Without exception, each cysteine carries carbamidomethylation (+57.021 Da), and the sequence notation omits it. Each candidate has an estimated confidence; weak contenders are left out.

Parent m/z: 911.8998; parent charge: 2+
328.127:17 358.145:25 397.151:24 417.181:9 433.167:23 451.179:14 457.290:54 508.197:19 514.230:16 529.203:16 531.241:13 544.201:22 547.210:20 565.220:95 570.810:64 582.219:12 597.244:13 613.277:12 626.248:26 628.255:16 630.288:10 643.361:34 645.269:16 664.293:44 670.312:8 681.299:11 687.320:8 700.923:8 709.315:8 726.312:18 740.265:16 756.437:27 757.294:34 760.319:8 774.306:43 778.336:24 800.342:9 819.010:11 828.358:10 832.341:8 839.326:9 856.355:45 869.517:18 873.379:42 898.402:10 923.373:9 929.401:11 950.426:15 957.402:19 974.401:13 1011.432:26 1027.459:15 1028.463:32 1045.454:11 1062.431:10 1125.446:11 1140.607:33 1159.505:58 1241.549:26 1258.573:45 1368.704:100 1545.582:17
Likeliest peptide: MVGENNEVTANVGGGSSSN
Confidence: 99%
Molecular formula: C70H115N23O32S
Calculated monoisotopic mass: 1821.7799 Da
Explained intensity: 44%
Cleavages seen: 9 of 18
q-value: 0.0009
Source protein: Chaperone protein ClpC1, chloroplastic (CLPC1, Q9FI56)
Location: 234-252
Taxon: Arabidopsis thaliana
Measured neutral mass: 1821.785 Da
Fragment assignments: 565.220 y7, 1159.505 b11, 1258.573 b12, 856.355 b8-NH3, 664.293 y8, 774.306 b7, 873.379 b8, 757.294 b7-NH3, 1241.549 b12-NH3, 778.336 y9, 433.167 y5-H2O, 547.210 y7-H2O, 508.197 y6, 957.402 b9-NH3, 645.269 b6, 1027.459 b10-H2O, 950.426 y11, 451.179 y5, 1045.454 b10, 417.181 b4, 832.341 y10-NH3, 760.319 y9-H2O

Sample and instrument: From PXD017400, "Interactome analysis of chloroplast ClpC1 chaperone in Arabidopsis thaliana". The sample originates from Arabidopsis thaliana. Recorded for this sample: material: rosette leaf, StrepTactin affinity eluate. Proteins were digested with trypsin. MS/MS acquired on Q Exactive.